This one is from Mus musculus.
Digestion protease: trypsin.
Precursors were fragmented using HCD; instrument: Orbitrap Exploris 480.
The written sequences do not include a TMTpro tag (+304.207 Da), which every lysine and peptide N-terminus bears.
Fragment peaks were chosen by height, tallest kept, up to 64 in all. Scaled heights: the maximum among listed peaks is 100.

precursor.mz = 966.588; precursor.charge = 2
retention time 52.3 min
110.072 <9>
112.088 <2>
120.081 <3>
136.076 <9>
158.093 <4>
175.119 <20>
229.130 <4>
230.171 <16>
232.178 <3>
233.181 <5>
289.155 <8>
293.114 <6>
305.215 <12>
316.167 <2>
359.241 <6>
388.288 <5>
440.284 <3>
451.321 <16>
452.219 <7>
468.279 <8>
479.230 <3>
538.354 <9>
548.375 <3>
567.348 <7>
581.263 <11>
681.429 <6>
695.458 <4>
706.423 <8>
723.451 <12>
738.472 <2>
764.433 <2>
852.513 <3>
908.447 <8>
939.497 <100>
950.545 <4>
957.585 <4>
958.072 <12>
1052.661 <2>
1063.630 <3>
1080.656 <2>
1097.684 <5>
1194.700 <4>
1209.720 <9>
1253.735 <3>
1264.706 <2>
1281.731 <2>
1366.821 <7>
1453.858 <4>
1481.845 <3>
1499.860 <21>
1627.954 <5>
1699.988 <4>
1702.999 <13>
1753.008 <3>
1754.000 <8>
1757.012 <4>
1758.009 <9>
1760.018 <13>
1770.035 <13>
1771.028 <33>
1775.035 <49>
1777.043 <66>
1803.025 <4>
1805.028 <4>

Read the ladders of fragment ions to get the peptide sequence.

Precursor at m/z 966.588 and 2+, hence neutral mass 1931.161 Da.

y ions, from the C-terminus, starting at water plus a proton (19.018):
y1 451.321: +432.303 = K(+304.21)
y2 538.354: +87.033 = S
y4 738.472: +200.118 = a mass that would fit L/I + S, or T + V
y5 852.513: +114.041 = N
y 1209.720: +357.207 = residues not identified by this step
From the last y ion to the whole peptide (MH+): 722.45 = residues not identified by this step

b ladder, starting at 1.007 for a proton, read from the N-terminus:
b1 468.279: +467.272 = Y with the terminal +304.21
b2 567.348: +99.069 = V
b3 723.451: +156.103 = R
b 1080.656: +357.205 = residues not identified by this step
b 1194.700: +114.044 = N
b 1281.731: +87.031 = S
b 1481.845: +200.114 = a mass that would fit L/I + S, or T + V
From the end of the b ladder to the whole peptide (MH+, less water): 432.31 = K(+304.21)

From b 1281.731, y 538.354 and the neutral mass: 113.09 = L/I

That gives YVR(357.205 Da)NSLSK; these steps do not settle the rest. Leu and Ile weigh the same, so both are written L.

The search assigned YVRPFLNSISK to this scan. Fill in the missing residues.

The gap of 357.205 is PFL, calculated 357.205.
Calculated mass 1931.149 Da; observed 1931.161 Da.

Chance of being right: 99%
Peak labels: 451.321 [y1], 958.072 [precursor-17^2+], 305.215 [tag ion], 723.451 [b3], 136.076 [immonium Y], 538.354 [y2], 1209.720 [y8], 706.423 [b3-17], 468.279 [b1], 567.348 [b2], 1453.858 [a10], 1194.700 [b7], 695.458 [a3], 957.585 [precursor-18^2+], 950.545 [b5-17], 852.513 [y5], 1481.845 [b10], 1253.735 [a8], 120.081 [immonium F], 440.284 [a1], 1063.630 [b6-17], 1281.731 [b8], 112.088 [immonium R-17], 738.472 [y4], 1052.661 [a6], 1264.706 [b8-17], 1080.656 [b6]